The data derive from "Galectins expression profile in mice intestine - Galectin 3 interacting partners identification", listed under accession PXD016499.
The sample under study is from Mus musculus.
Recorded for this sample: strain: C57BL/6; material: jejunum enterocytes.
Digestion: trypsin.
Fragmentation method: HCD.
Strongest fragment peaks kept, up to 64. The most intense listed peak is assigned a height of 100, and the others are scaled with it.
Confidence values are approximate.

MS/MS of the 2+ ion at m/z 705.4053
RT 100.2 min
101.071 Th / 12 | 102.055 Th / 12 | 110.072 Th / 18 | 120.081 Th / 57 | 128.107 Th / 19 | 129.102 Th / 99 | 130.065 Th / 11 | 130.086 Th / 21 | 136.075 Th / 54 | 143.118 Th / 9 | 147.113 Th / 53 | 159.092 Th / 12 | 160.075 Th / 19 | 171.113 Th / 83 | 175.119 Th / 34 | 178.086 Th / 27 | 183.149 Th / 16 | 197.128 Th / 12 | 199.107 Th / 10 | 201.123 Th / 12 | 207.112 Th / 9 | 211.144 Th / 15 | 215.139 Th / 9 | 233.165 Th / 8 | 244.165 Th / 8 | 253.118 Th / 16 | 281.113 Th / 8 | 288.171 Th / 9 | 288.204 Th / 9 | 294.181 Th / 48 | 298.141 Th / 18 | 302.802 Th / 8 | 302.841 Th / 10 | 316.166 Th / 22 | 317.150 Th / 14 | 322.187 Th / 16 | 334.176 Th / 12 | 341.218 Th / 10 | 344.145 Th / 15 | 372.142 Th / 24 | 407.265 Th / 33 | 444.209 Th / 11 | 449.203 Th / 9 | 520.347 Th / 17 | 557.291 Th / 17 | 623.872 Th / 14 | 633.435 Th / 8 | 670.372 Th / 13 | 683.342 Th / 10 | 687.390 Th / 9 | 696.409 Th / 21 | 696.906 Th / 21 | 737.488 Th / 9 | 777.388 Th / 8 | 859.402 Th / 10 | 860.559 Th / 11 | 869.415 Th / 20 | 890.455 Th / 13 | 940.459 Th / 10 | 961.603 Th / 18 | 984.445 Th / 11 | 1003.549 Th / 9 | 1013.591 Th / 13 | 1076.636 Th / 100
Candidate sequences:
#1 (+42.01)-YKDTNLLILFK - good, 85%
PTMs: acetylation on the N-terminus
Theoretical neutral mass: 1408.7966 Da
Share of listed intensity explained: 53%
Bond coverage: 8 of 10
Protein match: Lupus La protein homolog (Ssb, P32067)
Residues: 175-185
Neutral mass: 1408.796 Da
Marked peaks: 147.11 y1; 294.18 y2; 407.27 y3; 520.35 y4; 633.44 y5; 860.56 y7; 961.60 y8; 1076.64 y9; 334.18 b2; 449.20 b3; 890.46 b7; 1003.55 b8; 129.10 y1-H2O; 130.09 y1-NH3; 316.17 b2-H2O; 317.15 b2-NH3; 178.09 a1; 696.41 parent-H2O++; 341.22 internal NLL; 444.21 internal DTNL; 120.08 imm F; 136.08 imm Y; 696.91 parent-H2O++ iso1